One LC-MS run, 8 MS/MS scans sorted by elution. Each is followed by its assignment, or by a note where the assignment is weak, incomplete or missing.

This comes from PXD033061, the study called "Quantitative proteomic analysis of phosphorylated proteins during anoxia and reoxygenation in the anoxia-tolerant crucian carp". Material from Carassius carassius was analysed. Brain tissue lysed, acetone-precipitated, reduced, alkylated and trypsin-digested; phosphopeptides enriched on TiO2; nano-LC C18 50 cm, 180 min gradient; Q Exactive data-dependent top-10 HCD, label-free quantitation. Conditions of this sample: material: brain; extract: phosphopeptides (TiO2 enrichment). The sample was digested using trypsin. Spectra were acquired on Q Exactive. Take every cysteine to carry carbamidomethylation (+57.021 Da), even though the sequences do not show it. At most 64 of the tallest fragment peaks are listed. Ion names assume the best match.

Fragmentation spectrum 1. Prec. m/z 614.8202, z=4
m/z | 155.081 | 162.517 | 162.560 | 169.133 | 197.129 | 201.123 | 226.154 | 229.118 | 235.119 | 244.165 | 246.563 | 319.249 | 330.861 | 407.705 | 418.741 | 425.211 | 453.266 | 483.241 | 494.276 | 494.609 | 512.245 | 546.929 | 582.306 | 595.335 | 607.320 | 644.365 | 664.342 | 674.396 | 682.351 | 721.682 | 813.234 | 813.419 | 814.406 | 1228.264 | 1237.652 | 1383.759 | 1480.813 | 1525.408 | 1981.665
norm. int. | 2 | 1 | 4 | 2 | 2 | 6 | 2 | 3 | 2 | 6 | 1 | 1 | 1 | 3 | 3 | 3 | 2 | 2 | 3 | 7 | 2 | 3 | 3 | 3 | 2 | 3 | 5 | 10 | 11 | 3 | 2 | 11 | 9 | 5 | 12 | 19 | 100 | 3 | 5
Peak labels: 244.165 y_2, 674.396 y_6, 595.335 y_10(2+), 1383.759 y_12, 1480.813 y_13, 494.276 y_13(3+), 226.154 y_2-18, 425.211 b_5-98, 512.245 b_6-98, 682.351 b_8-98, 155.081 internal-GP, 169.133 internal-PV-28, 197.129 internal-PV, 201.123 internal-SI, 235.119 internal-PH
Call: VGS[Phospho]QASIGPVPPPHLHQPPVHPK
P(correct): 60%
Close rivals: VGSQAS[Phospho]IGPVPPPHLHQPPVHPK - 25%

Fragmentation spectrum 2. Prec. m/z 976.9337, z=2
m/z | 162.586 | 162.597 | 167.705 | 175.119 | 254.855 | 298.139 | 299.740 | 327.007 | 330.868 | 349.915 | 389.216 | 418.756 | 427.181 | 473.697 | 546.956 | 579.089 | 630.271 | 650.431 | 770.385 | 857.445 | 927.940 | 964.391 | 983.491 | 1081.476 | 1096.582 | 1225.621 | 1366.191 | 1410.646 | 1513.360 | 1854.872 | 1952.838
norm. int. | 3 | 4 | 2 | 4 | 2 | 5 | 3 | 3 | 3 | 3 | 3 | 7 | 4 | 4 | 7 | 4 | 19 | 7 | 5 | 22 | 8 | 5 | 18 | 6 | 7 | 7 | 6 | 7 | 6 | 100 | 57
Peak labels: 175.119 y_1, 389.216 y_3, 857.445 y_7, 1081.476 y_9, 630.271 b_6, 983.491 y_9-98, 1096.582 y_10-98, 1225.621 y_11-98, 770.385 y_14-98(2+), 298.139 b_3-18, 427.181 b_4-18, 927.940 parent-98(2+)
Call: [Acetyl]-ATTENAELGS[Phospho]PENKVDR
P(correct): 90%
Close rivals: none in contention

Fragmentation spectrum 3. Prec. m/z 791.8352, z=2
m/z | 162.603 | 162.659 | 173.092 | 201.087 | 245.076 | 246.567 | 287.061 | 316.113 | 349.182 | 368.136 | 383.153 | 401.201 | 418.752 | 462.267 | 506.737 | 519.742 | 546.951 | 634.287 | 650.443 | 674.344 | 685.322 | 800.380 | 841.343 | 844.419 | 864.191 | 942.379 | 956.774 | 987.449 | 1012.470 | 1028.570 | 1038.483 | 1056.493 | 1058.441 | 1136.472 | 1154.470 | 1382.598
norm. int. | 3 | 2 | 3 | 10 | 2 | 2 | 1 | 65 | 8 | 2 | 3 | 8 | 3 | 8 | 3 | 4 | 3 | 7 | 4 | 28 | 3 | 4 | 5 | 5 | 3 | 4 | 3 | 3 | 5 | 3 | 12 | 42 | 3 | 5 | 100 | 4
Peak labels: 349.182 y_3, 462.267 y_4, 674.344 y_6, 841.343 y_7, 1154.470 y_10, 634.287 y_11(2+), 201.087 b_2, 316.113 b_3, 844.419 y_8-98, 1056.493 y_10-98, 173.092 a_2, 245.076 internal-ED
Call: AEDLPDTS[Phospho]PDISSR
P(correct): 98%
Close rivals: none in contention

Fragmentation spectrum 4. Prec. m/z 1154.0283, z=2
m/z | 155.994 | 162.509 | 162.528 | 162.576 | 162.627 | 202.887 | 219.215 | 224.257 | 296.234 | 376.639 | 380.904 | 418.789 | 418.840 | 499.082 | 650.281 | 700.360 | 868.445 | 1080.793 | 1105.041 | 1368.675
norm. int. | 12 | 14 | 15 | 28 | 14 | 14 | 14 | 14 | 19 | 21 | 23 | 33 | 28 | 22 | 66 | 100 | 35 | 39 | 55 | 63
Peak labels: 700.360 y_6, 868.445 y_8, 1368.675 y_14, 1105.041 parent-98(2+)
Call: APSSASLS[Phospho]SAGPSATSPAPADLER
P(correct): 20%
Close rivals: APSSAS[Phospho]LSSAGPSATSPAPADLER - 10%; APSSASLSS[Phospho]AGPSATSPAPADLER - 10%; APSS[Phospho]ASLSSAGPSATSPAPADLER - 5%; anything else - 55%

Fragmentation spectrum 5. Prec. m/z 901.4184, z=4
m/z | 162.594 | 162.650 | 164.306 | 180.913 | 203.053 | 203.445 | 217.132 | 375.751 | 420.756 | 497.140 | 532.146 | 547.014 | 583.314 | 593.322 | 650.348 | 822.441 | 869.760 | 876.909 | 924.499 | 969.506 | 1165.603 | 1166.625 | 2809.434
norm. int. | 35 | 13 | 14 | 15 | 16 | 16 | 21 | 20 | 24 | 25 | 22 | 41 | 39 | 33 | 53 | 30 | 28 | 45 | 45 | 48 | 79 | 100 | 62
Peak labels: 593.322 y_5, 822.441 y_7, 969.506 y_8, 924.499 b_10, 1165.603 b_13, 583.314 b_13(2+)
Call: KAPFPGPTGAPGSPGTTQCGPFS[Phospho]CPVFTQLFEGK
P(correct): 25%
Close rivals: KAPFPGPTGAPGSPGTT[Phospho]QCGPFSCPVFTQLFEGK - 15%; KAPFPGPTGAPGSPGT[Phospho]TQCGPFSCPVFTQLFEGK - 15%; anything else - 45%

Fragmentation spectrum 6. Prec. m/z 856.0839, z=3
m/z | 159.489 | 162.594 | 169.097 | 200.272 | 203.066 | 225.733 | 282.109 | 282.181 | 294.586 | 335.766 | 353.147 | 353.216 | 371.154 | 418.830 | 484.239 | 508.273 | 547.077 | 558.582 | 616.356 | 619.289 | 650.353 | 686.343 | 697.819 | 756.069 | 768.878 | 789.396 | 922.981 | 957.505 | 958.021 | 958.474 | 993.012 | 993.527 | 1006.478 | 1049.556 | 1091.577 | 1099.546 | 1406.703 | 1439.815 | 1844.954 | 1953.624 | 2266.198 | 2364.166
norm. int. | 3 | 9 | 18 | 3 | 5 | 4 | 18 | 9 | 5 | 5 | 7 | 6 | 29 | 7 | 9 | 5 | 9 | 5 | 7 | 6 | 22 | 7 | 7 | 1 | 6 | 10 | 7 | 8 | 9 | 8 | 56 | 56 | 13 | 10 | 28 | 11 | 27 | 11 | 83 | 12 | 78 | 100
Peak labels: 616.356 y_5, 1091.577 y_9, 1406.703 y_12, 1844.954 y_16, 922.981 y_16(2+), 1006.478 y_17(2+), 2364.166 y_21, 203.066 b_2, 371.154 b_4, 484.239 b_5, 957.505 y_17-98(2+), 993.012 y_18-98(2+), 1049.556 y_19-98(2+), 2266.198 y_21-98, 282.109 b_3-18, 353.147 b_4-18, 169.097 internal-PA, 282.181 internal-PAL, 353.216 internal-PALA
Call: DSPALAS[Phospho]PDLLSEVSEMKQDLIK
P(correct): 90%
Close rivals: none in contention

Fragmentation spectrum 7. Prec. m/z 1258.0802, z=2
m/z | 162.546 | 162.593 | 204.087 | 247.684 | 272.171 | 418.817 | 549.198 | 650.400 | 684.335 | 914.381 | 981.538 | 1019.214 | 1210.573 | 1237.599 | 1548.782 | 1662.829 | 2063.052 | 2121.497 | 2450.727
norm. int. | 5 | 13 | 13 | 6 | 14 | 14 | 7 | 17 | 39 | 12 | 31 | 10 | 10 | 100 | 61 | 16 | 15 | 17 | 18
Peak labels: 272.171 y_2, 684.335 y_6, 914.381 y_8, 1237.599 y_11, 1548.782 y_14, 1662.829 y_15
Call: MGASS[Phospho]PLENPLTPLLDDGPEEPR
P(correct): 70%
Close rivals: MGAS[Phospho]SPLENPLTPLLDDGPEEPR - 20%

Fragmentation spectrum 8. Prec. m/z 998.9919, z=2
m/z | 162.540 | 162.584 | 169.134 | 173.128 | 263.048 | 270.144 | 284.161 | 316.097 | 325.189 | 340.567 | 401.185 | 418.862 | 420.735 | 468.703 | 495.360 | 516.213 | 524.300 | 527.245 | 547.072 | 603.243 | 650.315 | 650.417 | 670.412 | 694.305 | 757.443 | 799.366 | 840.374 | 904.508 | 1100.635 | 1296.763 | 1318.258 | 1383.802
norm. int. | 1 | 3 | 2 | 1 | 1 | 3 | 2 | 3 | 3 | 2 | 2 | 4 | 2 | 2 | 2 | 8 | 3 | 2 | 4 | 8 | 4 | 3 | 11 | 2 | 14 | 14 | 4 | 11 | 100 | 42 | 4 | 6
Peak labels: 670.412 y_6, 757.443 y_7, 904.508 y_8, 1100.635 y_10, 1296.763 y_12, 1383.802 y_13, 270.144 b_3-98, 401.185 b_4-98, 516.213 b_5-98, 603.243 b_6-98, 799.366 b_8-98, 284.161 internal-SPV
Call: S[Phospho]LSMDSPVPVFSPALELK
P(correct): 55%
Close rivals: SLS[Phospho]MDSPVPVFSPALELK - 35%